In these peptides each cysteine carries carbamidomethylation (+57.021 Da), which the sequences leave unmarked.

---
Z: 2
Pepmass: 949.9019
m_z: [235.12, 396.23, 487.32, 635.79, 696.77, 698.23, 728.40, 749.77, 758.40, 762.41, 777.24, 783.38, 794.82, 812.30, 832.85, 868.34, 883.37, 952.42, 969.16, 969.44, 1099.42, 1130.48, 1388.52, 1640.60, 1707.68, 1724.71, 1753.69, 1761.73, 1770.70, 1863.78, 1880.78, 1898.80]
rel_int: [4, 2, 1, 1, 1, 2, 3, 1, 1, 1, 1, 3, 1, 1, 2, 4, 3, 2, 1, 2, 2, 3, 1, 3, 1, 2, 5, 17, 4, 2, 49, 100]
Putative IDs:
1. HPECFVCADCNLNLK + a sodium ion in place of a proton (+21.982 Da) (site open) | 40%
Observed mass: 1897.789 Da
Labelled peaks:
  487.32 y4
  969.44 y8
  1761.73 y14
  235.12 b2
  952.42 y8-NH3
  698.23 b11-NH3++
  868.34 b14-NH3++
  1898.80 precursor

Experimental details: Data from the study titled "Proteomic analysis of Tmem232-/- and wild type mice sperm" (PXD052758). Sample organism: Mus musculus. Recorded for this sample: material: sperm from caudal epididymis; time: 8 weeks old; multiplexed genotypes: Tmem232 knockout and wild type. Cleavage enzyme: trypsin. The experiment used timsTOF Pro as its mass spectrometer. Multiply charged fragments may be listed at their singly charged m/z, since the data were charge-deconvoluted.